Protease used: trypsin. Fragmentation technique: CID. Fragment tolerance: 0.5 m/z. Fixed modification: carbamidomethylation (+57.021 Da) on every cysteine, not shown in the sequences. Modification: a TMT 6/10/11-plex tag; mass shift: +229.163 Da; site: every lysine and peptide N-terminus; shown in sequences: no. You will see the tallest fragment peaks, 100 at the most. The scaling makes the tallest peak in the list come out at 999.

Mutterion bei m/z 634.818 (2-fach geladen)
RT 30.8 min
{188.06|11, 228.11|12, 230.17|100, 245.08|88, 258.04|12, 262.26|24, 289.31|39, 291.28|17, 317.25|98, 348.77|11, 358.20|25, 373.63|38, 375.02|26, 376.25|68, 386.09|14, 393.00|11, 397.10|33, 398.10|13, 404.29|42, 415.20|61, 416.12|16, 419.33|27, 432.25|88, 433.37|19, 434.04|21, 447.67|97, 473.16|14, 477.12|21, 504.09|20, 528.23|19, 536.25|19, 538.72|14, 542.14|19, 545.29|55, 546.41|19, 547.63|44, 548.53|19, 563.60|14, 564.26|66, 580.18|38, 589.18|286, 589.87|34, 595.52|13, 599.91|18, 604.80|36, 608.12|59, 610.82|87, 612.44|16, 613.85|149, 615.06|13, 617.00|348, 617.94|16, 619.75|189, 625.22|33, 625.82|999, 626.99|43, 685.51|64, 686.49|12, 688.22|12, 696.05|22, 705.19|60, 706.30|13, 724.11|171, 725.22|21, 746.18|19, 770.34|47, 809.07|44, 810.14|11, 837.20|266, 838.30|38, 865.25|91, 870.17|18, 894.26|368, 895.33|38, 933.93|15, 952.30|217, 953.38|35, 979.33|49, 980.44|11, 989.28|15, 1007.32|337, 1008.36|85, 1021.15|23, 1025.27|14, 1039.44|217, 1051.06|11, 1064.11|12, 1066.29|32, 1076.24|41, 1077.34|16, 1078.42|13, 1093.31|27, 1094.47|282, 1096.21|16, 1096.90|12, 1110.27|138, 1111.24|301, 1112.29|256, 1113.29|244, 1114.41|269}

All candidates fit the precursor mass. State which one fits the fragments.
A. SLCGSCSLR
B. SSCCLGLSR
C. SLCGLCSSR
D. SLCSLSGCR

The peptide is SSCCLGLSR (B).

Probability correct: 99%
Assignments: {"y2-NH3": 245.08, "b1": 317.25, "y3-NH3": 358.20, "y3": 375.02, "a2": 376.25, "b2": 404.29, "y4-NH3": 415.20, "y4-NH3 isotope": 416.12, "y4": 432.25, "y4 isotope": 433.37, "y5": 545.29, "y5 isotope": 546.41, "b3": 564.26, "parent-H2O++": 625.82, "y6": 705.19, "b4": 724.11, "b4 isotope": 725.22, "b5": 837.20, "b5 isotope": 838.30, "y7": 865.25, "b6": 894.26, "b6 isotope": 895.33, "y8": 952.30, "y8 isotope": 953.38, "a7": 979.33, "b7": 1007.32, "b7 isotope": 1008.36, "b8-H2O": 1076.24, "b8-H2O isotope": 1077.34, "b8": 1094.47}